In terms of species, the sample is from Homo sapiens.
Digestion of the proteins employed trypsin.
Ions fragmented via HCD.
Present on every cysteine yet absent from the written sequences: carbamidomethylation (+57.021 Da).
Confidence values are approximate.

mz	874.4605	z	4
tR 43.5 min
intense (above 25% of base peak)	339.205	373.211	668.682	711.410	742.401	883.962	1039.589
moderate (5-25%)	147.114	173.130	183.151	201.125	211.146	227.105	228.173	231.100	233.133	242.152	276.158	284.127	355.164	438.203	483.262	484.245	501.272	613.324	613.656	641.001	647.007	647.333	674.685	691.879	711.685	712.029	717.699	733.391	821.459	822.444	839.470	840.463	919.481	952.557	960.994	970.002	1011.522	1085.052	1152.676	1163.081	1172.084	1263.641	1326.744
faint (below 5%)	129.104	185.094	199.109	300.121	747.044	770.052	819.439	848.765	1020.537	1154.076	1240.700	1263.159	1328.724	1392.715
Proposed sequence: M[+15.9949]IKEEKPSPNIVTPGEATTESSISLQPLQPEK
Conf.: confident, 99%
Modified residues: oxidation on M1
Calculated mass: 3493.7862 Da
Precursor mass error: +7.6 ppm
Share of listed intensity explained: 82%
Cleavages seen: 17 of 31
Order taken from the database: M1-V12, P14-G15, P27-L28
Peak labels: 129.10 = y1-H2O, 147.11 = y1, 173.13 = VT-CO internal, 183.15 = PL-CO internal, 185.09 = PS internal, 199.11 = TP internal, 201.13 = VT internal, 211.15 = PL internal, 227.11 = PE internal, 231.10 = TE internal, 233.13 = a2, 242.15 = LQ internal, 276.16 = y2, 284.13 = PGE internal, 339.21 = LQP internal, 355.16 = QPE internal, 373.21 = y3, 483.26 = y4-H2O, 484.25 = y4-NH3, 501.27 = y4, 613.32 = b17^3, 613.66 = b17^3 13C, 647.01 = b18^3, 691.88 = b12^2, 711.41 = y6, 733.39 = b13-H2O^2, 742.40 = b13^2, 819.44 = b15^2, 821.46 = y7-H2O, 822.44 = y7-NH3, 839.47 = y7, 883.96 = b16^2, 919.48 = b17^2, 952.56 = y8, 960.99 = b18-H2O^2, 970.00 = b18^2, 1011.52 = b19-H2O^2, 1020.54 = b19^2, 1039.59 = y9, 1085.05 = b20^2, 1152.68 = y10, 1163.08 = b22-H2O^2, 1172.08 = b22^2, 1263.64 = b24-NH3^2, 1326.74 = y12, 1392.72 = b26^2